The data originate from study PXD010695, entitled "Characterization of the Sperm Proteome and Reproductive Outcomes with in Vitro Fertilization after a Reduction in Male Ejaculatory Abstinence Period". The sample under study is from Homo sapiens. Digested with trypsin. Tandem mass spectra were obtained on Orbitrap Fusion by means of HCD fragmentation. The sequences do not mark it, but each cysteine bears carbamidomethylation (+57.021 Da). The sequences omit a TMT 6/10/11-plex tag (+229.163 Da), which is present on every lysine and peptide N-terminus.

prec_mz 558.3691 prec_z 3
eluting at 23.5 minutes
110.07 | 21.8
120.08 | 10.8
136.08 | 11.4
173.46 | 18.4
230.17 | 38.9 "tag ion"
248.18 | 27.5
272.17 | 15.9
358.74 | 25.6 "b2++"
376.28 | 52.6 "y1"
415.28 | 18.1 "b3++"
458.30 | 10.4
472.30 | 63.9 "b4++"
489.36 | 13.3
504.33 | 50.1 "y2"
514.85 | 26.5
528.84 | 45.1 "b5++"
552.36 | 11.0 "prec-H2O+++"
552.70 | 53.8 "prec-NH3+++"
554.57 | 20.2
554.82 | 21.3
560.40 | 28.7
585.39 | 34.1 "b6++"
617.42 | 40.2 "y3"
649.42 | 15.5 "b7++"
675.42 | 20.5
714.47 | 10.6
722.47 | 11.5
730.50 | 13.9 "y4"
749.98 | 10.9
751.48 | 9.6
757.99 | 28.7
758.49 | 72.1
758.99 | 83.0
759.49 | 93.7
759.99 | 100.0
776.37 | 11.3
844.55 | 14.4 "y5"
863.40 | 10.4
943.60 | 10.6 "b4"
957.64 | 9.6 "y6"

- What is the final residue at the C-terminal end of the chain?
  Residue: lysine (K).

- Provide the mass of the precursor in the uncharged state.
  Neutral mass = 3 × (m/z − 1.00728) = 1672.085 Da.

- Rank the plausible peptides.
    KELNLLQK (99%)